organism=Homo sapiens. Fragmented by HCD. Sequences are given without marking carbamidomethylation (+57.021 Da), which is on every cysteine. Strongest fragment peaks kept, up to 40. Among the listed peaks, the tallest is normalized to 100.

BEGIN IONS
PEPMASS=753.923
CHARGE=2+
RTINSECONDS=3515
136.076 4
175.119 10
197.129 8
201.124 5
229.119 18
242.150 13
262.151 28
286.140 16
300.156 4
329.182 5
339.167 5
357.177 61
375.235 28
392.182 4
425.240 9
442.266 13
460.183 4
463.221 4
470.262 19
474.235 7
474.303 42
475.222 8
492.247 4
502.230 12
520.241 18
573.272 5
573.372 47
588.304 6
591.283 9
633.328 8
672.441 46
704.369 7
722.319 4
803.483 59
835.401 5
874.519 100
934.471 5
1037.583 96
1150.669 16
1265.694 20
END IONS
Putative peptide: GAIDLYAMVVVLSR
Conf.: very high
Modifications: none; Explained intensity: 86%; Bonds covered: 11 of 13
Fragment assignments:
y8	874.519
y9	1037.583
b4	357.177
y7	803.483
y5	573.372
y6	672.441
y4	474.303
y2	262.151
y3	375.235
y11	1265.694
b5	470.262
internal-ID	229.119
y10	1150.669
a5	442.266
b3	242.150
y1	175.119
b6	633.328
b7	704.369
b9	934.471
b4-H2O	339.167
internal-LS	201.124
a4	329.182
b8	835.401
internal-DLYA	463.221
Imm-Y	136.076
internal-DLY	392.182
internal-AID	300.156